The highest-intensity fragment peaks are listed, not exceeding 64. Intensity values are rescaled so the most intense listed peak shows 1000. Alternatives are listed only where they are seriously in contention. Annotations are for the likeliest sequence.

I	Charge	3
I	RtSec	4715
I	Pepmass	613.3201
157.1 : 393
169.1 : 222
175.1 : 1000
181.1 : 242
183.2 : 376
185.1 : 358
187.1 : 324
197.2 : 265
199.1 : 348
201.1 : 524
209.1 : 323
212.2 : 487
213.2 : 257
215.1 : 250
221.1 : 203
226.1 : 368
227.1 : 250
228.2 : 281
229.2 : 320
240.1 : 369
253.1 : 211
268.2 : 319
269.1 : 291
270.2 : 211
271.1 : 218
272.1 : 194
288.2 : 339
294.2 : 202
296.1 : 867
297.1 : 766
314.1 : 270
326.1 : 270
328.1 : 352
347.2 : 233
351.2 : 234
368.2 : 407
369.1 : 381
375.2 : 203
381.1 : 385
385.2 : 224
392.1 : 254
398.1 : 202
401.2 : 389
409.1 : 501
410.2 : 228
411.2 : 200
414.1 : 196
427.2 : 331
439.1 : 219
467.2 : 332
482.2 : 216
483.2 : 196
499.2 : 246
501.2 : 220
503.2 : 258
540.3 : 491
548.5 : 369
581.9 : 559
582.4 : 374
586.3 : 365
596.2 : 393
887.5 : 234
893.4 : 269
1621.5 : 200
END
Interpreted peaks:
y1-H2O	157.1
b2	169.1
y1	175.1
y3(2+)	201.1
a3	212.2
b3	240.1
y2-NH3	271.1
y2	288.2
b5-NH3	351.2
b5	368.2
y3	401.2
a6	439.1
b6	467.2
y4-NH3	499.2
y9(2+)	548.5
y7	887.5
Sequences that fit:
- (pyro)-QGAGAVYLHAHHPDILR (prob. 99%)
PTMs: cyclisation to pyroglutamate on the N-terminus; Monoisotopic mass: 1836.9383 Da; Mass error: +0.1 ppm; Backbone bonds with an ion: 9 of 16; Protein match: Ribonucleoside-diphosphate reductase 2 subunit alpha (nrdE, P39452); Location: 252-268; Species: Escherichia coli; Neutral mass: 1836.938 Da; Order not fixed by the main ion series: Q1-G2, G4-A5, Y7-L8, H9-A10, H11-D14

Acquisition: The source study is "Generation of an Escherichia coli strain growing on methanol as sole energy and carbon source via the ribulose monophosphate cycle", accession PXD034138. The sample originates from Escherichia coli. Sample conditions: material: cells. Digestion enzyme: trypsin. Data were collected on Orbitrap Fusion Lumos. Fragment m/z values are accurate only to about 0.5.